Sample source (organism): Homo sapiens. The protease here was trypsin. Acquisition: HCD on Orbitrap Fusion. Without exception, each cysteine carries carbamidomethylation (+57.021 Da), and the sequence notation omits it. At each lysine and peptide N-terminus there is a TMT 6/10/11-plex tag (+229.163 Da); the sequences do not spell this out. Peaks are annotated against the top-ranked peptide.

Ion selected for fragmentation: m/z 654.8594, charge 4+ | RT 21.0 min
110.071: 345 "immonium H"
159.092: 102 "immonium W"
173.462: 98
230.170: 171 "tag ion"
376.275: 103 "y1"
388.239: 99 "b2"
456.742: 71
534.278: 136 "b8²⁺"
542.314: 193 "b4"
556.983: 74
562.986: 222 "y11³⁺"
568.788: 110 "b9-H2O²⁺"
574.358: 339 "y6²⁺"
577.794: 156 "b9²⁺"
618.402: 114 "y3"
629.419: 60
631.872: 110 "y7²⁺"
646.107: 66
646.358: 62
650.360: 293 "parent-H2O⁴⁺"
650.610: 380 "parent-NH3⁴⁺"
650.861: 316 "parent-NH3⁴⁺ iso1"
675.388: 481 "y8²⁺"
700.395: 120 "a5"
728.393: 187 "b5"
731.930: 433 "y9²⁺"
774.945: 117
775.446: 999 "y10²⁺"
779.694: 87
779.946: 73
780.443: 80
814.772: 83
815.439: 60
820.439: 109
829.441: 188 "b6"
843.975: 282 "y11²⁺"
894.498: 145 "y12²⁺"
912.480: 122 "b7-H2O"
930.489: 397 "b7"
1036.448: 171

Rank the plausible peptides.
ASPGWTTHSISDGKDLEK [secure, 99%]

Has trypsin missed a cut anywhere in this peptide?
Count: 1. Location: after K14.

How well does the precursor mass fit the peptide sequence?
A theoretical m/z of 654.8614 puts the error at -3.0 ppm.